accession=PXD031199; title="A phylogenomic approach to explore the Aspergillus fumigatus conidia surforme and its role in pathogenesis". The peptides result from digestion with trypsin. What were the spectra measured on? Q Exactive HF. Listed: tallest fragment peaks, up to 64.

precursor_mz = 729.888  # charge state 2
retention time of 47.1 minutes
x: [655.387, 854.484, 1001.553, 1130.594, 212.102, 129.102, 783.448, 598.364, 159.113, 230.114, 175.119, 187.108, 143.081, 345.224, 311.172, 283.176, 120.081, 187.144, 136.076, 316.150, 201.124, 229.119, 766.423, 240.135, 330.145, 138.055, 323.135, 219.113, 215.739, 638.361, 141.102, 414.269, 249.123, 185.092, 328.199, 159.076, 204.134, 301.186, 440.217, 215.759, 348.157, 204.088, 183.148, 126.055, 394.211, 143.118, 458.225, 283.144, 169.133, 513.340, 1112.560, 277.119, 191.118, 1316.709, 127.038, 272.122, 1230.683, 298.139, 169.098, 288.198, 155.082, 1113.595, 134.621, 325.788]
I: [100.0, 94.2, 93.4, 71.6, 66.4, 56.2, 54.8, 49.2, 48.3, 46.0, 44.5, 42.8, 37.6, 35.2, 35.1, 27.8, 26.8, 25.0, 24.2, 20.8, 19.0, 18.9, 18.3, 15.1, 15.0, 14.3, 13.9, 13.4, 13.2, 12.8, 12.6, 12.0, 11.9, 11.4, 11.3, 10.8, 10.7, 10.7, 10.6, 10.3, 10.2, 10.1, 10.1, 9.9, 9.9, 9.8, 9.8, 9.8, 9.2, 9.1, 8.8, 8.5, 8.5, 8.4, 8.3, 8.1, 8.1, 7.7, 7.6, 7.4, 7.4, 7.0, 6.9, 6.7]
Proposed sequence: AASVEFAQGPGVGLR
Assignment confidence: 99%
Other possibilities: nothing close
Chemical formula: C64H103N19O20
Intensity explained: 74%
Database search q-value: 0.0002
Neutral mass: 1457.761 Da
Termini: one end was not made by the enzyme
Fragment ions:
- immonium F, 120.081
- b_2, 143.081
- internal-GP, 155.082
- internal-AS, 159.076
- internal-SV-CO, 159.113
- internal-SV-H2O, 169.098
- y_1, 175.119
- internal-SV, 187.108
- internal-FA-CO, 191.118
- internal-VE-CO, 201.124
- b_3-H2O, 212.102
- internal-FA, 219.113
- internal-VE, 229.119
- b_3, 230.114
- internal-EF-CO, 249.123
- internal-EF, 277.119
- y_2, 288.198
- internal-SVE-H2O, 298.139
- b_4-H2O, 311.172
- internal-SVE, 316.150
- y_7^2, 328.199
- internal-EFA-H2O, 330.145
- y_3, 345.224
- internal-EFA, 348.157
- b_5-H2O, 440.217
- b_5, 458.225
- y_6, 598.364
- y_7-NH3, 638.361
- y_7, 655.387
- y_8-NH3, 766.423
- y_8, 783.448
- y_9, 854.484
- y_10, 1001.553
- y_11, 1130.594
- y_13, 1316.709